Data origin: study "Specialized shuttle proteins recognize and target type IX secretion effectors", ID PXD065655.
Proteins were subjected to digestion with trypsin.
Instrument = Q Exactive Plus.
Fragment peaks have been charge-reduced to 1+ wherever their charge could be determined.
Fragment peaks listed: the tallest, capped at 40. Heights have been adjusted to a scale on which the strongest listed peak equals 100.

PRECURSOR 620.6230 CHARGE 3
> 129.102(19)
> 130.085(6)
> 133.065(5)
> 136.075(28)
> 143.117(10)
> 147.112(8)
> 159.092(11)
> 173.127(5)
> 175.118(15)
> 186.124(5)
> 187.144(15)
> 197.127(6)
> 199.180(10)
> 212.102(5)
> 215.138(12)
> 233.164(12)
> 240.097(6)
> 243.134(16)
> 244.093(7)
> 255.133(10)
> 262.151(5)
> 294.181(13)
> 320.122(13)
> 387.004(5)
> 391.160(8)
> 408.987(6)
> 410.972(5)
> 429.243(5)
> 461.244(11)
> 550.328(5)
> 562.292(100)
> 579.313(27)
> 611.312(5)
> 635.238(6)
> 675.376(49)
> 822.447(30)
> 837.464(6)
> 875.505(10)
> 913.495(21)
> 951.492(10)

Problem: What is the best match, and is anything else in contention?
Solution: FGDAFNEQEFITTNAR
Confidence: confident, 99%
Alternative assignments: none found

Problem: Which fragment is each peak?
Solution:
m/z 562.292: y5
m/z 675.376: y6
m/z 822.447: y7
m/z 187.144: internal IT-28
m/z 175.118: y1
m/z 320.122: b3
m/z 215.138: internal IT
m/z 461.244: y4
m/z 951.492: y8
m/z 391.160: b4
m/z 244.093: internal NE
m/z 197.127: internal IT-18
m/z 635.238: b6-17

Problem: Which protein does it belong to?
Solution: Glycine--tRNA ligase (glyQS, A0A1M5RV21), residues 128 to 143.

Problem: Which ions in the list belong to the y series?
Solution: y1, y4, y5, y6, y7 and y8.